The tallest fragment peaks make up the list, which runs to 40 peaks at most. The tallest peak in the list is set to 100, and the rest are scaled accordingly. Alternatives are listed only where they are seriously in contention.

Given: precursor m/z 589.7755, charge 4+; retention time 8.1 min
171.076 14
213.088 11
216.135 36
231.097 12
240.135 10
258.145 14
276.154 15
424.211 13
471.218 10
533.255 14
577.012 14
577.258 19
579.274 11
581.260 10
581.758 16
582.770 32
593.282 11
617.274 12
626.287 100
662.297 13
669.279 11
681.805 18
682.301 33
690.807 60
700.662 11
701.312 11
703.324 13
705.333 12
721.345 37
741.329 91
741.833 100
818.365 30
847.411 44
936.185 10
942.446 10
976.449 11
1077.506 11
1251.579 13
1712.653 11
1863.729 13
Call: [+43.0058]-SKTDGSQKTESSTEGKEQEEK, fairly confident
PTMs: carbamylation on the N-terminus; Chemical formula: C92H154N28O44; Calculated mass: 2355.0674 Da; Backbone bonds with an ion: 9 of 20; From protein: Matrin-3 (MATR3, P43243); Protein positions: 610-630; Taxon: Homo sapiens; Observed mass: 2355.073 Da; Residues whose order the peaks leave open: S1-K8, T9-E10, G15-K16, Q18-E19, E20-K21
Labelled peaks: 231.097 (int(TE)), 258.145 (y2-H2O), 276.154 (y2), 424.211 (y7^2+), 533.255 (y4), 582.770 (y10^2+), 617.274 (y11-H2O^2+), 626.287 (y11^2+), 662.297 (y5), 681.805 (b13-H2O^2+), 682.301 (b13-NH3^2+), 690.807 (b13^2+), 741.329 (y13^2+), 741.833 (y13^2+ isotope), 847.411 (y7), 976.449 (y8), 1077.506 (y9), 1251.579 (y11)

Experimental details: The origin of the sample is Homo sapiens. Proteolytic enzyme: trypsin. The peptide ions were fragmented by HCD.